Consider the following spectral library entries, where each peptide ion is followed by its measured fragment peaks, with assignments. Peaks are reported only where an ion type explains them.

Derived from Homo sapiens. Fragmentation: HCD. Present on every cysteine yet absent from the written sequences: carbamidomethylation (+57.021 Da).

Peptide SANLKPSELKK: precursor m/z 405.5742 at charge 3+
129.102 = 999 [y1-H2O]
130.086 = 100 [y1-NH3]
131.081 = 856 [a2]
141.065 = 52 [b2-H2O]
147.113 = 175 [y1]
159.076 = 396 [b2]
200.139 = 252 [int. NL-CO]
226.154 = 140 [int. KP]
228.133 = 149 [int. NL]
242.185 = 154 [int. LK]
275.207 = 59 [y2]
314.135 = 57 [int. PSE]
415.260 = 143 [y7 2+]
427.215 = 117 [int. PSEL]
471.802 = 130 [y8 2+]
520.309 = 210 [y9-NH3 2+]
528.823 = 789 [y9 2+]
555.313 = 153 [int. PSELK]
564.341 = 141 [y10 2+]
683.407 = 154 [y6-H2O]
701.414 = 838 [y6]
829.512 = 158 [y7]
Est. probability: 0.99

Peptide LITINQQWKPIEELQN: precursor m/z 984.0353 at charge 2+
101.072 = 241 [imm. Q]
159.092 = 283 [imm. W]
183.150 = 165 [int. PI-CO]
187.145 = 328 [int. IT-CO]
199.181 = 786 [a2]
211.145 = 140 [int. PI]
215.140 = 255 [int. IT]
227.176 = 719 [b2]
242.151 = 518 [int. LQ]
243.110 = 999 [y2-H2O]
244.094 = 610 [y2-NH3]
261.120 = 578 [y2]
310.213 = 648 [b3-H2O]
328.224 = 781 [b3]
329.183 = 165 [int. TIN]
340.187 = 214 [int. PIE]
371.168 = 250 [int. NQQ]
374.204 = 159 [y3]
423.297 = 273 [b4-H2O]
469.231 = 383 [int. PIEE]
557.248 = 171 [int. NQQW]
582.314 = 294 [int. PIEEL]
710.370 = 142 [int. PIEELQ]
842.427 = 335 [y7]
970.524 = 348 [y8]
997.552 = 141 [b8]
1156.605 = 189 [y9]
1267.645 = 174 [y10-NH3]
1526.764 = 208 [y12]
Est. probability: 0.99